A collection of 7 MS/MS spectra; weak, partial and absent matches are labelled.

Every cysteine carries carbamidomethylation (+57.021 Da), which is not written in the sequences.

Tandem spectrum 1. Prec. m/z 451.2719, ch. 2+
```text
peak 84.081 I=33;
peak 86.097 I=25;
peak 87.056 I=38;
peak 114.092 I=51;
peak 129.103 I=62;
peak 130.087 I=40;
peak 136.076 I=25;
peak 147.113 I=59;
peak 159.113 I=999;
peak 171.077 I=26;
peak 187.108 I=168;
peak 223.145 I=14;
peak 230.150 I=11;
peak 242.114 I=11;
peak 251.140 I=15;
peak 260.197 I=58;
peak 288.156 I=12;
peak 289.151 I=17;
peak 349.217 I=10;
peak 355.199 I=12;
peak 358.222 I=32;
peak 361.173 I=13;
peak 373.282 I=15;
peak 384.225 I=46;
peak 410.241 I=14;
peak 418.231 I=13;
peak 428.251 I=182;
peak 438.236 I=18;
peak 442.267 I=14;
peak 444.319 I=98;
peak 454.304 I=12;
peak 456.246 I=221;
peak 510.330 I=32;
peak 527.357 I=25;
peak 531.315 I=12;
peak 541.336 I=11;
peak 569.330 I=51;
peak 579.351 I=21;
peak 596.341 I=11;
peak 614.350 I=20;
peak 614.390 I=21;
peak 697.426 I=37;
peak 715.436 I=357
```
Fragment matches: no assignments
Top hit: not identified

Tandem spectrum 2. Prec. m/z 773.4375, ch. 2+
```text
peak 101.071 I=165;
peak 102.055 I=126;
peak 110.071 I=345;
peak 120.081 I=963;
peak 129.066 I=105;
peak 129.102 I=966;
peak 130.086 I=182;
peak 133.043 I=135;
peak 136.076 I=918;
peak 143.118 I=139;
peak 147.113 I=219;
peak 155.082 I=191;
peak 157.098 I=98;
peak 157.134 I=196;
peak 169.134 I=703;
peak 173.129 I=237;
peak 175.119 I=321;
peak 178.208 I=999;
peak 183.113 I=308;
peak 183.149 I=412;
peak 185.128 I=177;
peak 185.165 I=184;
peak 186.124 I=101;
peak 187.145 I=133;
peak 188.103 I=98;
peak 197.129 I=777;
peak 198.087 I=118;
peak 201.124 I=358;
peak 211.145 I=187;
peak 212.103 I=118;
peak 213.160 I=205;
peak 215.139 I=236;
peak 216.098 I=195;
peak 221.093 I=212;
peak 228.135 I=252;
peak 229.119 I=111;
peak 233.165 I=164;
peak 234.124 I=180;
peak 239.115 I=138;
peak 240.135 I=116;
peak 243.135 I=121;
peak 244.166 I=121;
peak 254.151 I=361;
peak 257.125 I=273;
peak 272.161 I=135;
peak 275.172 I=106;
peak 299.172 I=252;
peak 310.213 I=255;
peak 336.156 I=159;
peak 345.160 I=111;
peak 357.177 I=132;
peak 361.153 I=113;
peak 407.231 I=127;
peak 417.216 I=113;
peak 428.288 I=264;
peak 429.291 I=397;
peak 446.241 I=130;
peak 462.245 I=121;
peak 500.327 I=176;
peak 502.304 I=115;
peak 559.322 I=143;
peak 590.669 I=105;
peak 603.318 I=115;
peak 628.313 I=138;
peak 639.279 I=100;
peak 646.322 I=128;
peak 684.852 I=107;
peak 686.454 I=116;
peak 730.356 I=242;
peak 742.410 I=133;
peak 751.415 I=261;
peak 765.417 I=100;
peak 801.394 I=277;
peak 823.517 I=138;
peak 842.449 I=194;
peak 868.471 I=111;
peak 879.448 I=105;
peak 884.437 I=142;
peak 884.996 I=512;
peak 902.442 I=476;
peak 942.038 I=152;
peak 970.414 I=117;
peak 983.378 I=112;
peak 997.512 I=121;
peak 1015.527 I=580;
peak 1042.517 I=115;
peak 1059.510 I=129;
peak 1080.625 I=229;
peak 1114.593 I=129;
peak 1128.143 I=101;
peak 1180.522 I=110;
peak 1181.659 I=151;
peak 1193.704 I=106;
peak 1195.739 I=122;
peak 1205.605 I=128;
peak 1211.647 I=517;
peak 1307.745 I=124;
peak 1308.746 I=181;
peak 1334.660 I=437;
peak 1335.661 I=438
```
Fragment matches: no assignments
Top hit: no reliable match

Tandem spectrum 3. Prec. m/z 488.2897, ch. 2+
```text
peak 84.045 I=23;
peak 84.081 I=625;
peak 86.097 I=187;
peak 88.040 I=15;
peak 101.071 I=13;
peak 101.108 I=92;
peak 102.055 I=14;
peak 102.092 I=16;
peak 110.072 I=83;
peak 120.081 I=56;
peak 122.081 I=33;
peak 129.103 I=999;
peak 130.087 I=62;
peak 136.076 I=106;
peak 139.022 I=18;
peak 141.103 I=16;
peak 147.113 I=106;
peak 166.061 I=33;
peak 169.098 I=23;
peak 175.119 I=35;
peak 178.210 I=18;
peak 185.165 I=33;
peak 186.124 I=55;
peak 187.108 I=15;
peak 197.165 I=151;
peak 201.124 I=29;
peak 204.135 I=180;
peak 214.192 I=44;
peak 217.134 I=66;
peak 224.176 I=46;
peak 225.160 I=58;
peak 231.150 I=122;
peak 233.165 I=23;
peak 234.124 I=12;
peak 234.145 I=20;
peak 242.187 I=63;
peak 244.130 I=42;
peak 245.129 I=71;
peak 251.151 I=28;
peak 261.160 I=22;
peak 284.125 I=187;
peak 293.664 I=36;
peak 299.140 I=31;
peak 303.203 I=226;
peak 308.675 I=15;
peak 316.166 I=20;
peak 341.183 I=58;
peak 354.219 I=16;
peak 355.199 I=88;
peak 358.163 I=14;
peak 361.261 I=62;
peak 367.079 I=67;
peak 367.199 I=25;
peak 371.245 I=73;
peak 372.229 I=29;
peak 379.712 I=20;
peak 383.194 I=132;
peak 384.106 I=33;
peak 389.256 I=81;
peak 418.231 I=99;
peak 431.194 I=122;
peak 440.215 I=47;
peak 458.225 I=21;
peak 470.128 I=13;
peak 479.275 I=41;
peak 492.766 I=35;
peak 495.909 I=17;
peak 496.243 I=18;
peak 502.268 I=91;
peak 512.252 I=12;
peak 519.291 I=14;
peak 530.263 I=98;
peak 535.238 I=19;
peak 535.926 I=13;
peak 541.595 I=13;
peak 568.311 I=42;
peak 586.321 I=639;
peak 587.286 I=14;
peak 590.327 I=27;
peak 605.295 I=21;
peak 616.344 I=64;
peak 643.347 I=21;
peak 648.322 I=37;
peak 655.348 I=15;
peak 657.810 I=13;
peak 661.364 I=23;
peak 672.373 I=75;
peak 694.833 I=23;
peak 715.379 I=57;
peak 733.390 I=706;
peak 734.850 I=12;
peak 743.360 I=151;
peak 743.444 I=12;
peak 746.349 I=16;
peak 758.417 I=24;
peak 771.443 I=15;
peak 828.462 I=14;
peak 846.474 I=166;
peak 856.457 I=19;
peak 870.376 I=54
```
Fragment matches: 147.11 y1 +K; 261.16 y5²⁺; 733.39 y7 +PN(deam); 367.20 y7²⁺; 846.47 y8 +L; 242.19 b2 +KL; 568.31 b6; 715.38 b7 +F; 828.46 b8 +I; 129.10 y1-H2O; 130.09 y1-NH3; 389.26 y3-H2O; 224.18 b2-H2O; 225.16 b2-NH3; 101.11 a1; 214.19 a2; 479.28 prec-NH3²⁺; 383.19 LPN(deam)G internal; 587.29 PN(deam)GGFI internal; 84.08 Imm-K-NH3; 86.10 Imm-L/I; 120.08 Imm-F
Top hit: KLPN(deam)GGFIK picked at isotope +1 (99%)
Modifications: deamidation on N4 | Monoisotopic mass: 973.5597 Da | Residues whose order the peaks leave open: P3-N4

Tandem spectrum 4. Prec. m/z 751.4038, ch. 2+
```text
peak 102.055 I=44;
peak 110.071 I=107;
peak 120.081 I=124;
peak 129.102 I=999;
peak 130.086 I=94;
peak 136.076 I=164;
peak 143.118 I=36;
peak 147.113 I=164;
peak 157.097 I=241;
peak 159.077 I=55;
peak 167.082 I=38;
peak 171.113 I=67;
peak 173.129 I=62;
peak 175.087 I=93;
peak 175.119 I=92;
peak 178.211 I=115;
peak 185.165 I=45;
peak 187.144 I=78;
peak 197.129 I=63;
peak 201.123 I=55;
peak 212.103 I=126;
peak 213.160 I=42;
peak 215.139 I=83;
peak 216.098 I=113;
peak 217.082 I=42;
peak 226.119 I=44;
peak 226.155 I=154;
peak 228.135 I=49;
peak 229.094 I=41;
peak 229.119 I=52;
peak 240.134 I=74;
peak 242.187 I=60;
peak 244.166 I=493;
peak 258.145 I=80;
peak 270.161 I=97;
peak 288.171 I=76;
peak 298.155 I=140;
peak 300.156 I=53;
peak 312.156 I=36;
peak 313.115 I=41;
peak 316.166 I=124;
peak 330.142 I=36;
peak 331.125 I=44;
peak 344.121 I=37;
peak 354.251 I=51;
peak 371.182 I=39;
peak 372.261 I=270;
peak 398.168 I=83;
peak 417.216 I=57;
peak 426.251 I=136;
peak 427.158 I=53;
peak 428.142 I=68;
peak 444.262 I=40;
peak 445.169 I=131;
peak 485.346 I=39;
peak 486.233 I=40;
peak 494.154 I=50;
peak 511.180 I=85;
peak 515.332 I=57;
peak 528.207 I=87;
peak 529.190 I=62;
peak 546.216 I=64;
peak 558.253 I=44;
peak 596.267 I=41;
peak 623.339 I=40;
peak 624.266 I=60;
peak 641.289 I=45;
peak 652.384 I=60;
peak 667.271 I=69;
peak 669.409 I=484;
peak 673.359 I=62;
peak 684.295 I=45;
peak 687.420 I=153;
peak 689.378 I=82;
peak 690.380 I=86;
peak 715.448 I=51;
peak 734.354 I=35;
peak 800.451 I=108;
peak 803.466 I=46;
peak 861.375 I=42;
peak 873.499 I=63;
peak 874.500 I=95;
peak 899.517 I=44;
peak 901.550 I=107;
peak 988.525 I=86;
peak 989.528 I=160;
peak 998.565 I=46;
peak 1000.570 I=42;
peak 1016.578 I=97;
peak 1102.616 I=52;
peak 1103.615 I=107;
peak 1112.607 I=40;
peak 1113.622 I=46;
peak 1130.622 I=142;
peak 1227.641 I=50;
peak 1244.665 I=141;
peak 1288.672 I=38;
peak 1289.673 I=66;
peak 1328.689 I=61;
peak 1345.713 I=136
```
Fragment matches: 147.11 y1 +K; 244.17 y2 +P; 372.26 y3 +K; 485.35 y4 +I; 687.42 y5 +W(ox); 901.55 y7 +TI; 1016.58 y8 +D; 1130.62 y9 +N; 1244.67 y10 +N; 1345.71 y11 +T; 673.36 y11²⁺; 129.10 y1-H2O; 130.09 y1-NH3; 226.16 y2-H2O; 354.25 y3-H2O; 998.57 y8-H2O; 1112.61 y9-H2O; 1227.64 y10-NH3; 1328.69 y11-NH3; 313.12 NDT-H2O internal; 330.14 TNN internal; 331.13 NDT internal; 344.12 NND internal; 417.22 TIW(ox) internal; 444.26 W(ox)IK internal; 445.17 TNND internal; 1113.62 y9-H2O isotope
Top hit: (ac)-ITNNDTIW(ox)IKPK picked at isotope +1 (90%)
Modifications: acetylation on the N-terminus and oxidation on W8 | Monoisotopic mass: 1499.7984 Da | Residues whose order the peaks leave open: T6-I7

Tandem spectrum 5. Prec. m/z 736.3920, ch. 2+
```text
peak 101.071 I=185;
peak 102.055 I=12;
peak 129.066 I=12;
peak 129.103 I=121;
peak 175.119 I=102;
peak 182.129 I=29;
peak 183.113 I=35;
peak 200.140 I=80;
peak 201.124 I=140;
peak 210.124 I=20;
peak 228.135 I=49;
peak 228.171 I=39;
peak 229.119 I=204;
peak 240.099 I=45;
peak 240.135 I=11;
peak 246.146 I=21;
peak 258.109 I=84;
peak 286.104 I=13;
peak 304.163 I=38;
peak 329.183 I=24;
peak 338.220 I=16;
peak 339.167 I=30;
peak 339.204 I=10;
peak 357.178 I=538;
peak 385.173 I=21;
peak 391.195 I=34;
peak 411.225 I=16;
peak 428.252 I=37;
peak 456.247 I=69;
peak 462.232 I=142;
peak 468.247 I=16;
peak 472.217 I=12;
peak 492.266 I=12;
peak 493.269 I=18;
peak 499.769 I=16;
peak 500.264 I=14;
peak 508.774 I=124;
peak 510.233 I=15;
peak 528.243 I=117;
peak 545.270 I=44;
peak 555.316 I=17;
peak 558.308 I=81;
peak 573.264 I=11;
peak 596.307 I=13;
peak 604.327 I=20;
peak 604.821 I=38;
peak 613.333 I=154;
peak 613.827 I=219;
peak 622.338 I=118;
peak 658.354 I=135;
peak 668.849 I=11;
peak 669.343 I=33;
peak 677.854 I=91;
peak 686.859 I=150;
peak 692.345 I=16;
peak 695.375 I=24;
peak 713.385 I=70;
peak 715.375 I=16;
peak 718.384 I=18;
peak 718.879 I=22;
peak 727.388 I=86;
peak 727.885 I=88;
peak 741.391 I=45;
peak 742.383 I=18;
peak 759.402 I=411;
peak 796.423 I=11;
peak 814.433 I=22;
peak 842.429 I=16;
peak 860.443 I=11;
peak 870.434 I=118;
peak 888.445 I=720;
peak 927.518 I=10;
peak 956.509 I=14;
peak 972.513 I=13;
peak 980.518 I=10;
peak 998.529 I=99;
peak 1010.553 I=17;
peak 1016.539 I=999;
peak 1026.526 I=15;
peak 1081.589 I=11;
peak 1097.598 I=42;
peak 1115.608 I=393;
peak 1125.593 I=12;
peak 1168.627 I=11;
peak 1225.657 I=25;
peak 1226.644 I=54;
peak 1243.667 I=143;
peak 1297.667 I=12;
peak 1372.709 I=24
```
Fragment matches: no assignments
Top hit: no reliable match

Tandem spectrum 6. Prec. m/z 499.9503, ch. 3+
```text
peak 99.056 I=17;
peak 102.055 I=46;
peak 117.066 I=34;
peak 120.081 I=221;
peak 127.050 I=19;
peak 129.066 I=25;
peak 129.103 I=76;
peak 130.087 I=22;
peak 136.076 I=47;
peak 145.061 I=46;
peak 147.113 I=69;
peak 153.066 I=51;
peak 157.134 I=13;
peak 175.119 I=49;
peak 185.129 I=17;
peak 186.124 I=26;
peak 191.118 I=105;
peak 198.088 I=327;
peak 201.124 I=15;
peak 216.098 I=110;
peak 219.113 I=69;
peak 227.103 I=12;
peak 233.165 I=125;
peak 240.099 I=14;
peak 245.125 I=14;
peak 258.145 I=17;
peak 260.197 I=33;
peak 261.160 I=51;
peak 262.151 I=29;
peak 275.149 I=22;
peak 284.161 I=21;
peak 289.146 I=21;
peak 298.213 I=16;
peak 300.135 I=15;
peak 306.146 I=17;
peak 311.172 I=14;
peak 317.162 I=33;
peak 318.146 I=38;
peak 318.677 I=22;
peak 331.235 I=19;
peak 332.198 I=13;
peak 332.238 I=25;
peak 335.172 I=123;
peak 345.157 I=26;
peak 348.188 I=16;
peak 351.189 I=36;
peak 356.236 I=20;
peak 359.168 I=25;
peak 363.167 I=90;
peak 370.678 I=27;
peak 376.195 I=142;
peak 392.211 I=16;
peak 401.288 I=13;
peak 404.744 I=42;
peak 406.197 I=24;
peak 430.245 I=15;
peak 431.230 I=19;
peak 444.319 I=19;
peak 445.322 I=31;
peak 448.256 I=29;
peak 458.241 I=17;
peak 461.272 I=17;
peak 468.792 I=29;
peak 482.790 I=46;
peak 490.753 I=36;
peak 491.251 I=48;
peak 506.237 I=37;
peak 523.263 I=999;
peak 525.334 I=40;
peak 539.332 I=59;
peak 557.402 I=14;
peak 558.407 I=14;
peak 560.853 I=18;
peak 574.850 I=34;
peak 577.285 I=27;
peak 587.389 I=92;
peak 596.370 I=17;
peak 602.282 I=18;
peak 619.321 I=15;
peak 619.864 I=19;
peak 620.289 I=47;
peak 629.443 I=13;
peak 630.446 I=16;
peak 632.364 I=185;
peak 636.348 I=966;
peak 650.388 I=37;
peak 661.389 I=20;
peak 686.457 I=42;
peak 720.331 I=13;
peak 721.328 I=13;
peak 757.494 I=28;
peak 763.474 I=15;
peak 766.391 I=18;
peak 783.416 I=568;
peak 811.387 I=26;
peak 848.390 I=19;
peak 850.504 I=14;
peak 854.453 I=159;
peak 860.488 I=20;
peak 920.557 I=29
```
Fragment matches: 175.12 y1 +R; 262.15 y2 +S; 376.20 y3 +N; 523.26 y4 +F; 636.35 y5 +I; 318.68 y5²⁺; 783.42 y6 +F; 392.21 y6²⁺; 854.45 y7 +A; 245.13 y2-NH3; 359.17 y3-NH3; 506.24 y4-NH3; 619.32 y5-NH3; 766.39 y6-NH3; 490.75 y9-H2O²⁺; 117.07 GS-CO internal; 127.05 GS-H2O internal; 145.06 GS internal; 186.12 KG internal; 191.12 AF-CO internal; 198.09 GSA-H2O internal; 216.10 GSA internal; 219.11 AF internal; 233.17 FI-CO internal; 261.16 FI internal; 306.15 SAF internal; 332.20 AFI internal; 363.17 GSAF internal; 120.08 Imm-F; 491.25 y9-H2O²⁺ isotope
Top hit: (ac)-LSKKGSAFIFNSR picked at isotope +1 (90%)
Modifications: acetylation on the N-terminus | Monoisotopic mass: 1495.8147 Da | Residues whose order the peaks leave open: L1-S6

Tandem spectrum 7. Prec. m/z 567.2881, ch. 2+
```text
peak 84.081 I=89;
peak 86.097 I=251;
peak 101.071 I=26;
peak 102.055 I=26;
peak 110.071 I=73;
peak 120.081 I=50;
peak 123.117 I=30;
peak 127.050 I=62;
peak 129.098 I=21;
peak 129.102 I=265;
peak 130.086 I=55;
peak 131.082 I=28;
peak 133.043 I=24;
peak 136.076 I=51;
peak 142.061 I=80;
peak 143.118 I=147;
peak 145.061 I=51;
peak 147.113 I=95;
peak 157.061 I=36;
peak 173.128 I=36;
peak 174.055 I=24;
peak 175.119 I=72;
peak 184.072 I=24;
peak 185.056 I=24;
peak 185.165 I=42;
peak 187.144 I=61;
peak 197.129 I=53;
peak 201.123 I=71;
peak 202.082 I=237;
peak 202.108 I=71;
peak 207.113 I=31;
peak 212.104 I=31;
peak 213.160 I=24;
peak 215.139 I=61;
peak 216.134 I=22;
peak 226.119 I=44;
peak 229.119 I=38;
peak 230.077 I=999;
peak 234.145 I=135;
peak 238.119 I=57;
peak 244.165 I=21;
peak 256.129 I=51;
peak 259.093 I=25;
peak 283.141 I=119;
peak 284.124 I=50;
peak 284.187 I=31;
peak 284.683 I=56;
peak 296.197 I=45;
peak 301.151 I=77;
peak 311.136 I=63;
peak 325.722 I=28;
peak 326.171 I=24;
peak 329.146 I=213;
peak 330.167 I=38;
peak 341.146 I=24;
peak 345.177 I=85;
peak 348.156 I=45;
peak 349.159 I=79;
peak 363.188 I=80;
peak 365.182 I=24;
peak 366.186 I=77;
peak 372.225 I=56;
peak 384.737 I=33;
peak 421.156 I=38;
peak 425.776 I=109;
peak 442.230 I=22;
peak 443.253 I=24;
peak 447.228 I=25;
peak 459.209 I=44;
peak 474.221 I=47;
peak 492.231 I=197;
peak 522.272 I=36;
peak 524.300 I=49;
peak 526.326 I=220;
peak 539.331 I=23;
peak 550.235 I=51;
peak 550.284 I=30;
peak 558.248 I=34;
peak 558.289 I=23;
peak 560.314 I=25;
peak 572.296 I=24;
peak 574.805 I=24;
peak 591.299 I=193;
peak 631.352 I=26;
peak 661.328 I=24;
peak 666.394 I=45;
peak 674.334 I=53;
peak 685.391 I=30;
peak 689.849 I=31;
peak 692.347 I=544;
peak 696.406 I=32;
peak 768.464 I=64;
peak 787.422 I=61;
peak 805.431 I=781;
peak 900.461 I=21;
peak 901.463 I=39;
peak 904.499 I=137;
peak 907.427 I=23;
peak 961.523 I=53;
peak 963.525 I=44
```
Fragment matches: 147.11 y1 +K; 363.19 y3 +N(deam)T; 591.30 y5 +ID; 692.35 y6 +T; 805.43 y7 +I; 904.50 y8 +V; 230.08 b2 +N(deam)N; 329.15 b3 +V; 442.23 b4 +I; 129.10 y1-H2O; 130.09 y1-NH3; 345.18 y3-H2O; 674.33 y6-H2O; 787.42 y7-H2O; 311.14 b3-H2O; 202.08 a2; 301.15 a3; 185.17 VI-CO internal; 187.14 IT-CO internal; 197.13 IT-H2O internal; 201.12 ID-CO internal; 213.16 VI internal; 215.14 IT internal; 229.12 ID internal; 330.17 TID internal; 443.25 ITID internal; 84.08 Imm-K-NH3; 86.10 Imm-L/I
Top hit: N(deam)NVITIDN(deam)TK (70%)

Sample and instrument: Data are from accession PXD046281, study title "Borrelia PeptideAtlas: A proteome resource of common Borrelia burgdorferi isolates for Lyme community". Biological source: Borreliella burgdorferi. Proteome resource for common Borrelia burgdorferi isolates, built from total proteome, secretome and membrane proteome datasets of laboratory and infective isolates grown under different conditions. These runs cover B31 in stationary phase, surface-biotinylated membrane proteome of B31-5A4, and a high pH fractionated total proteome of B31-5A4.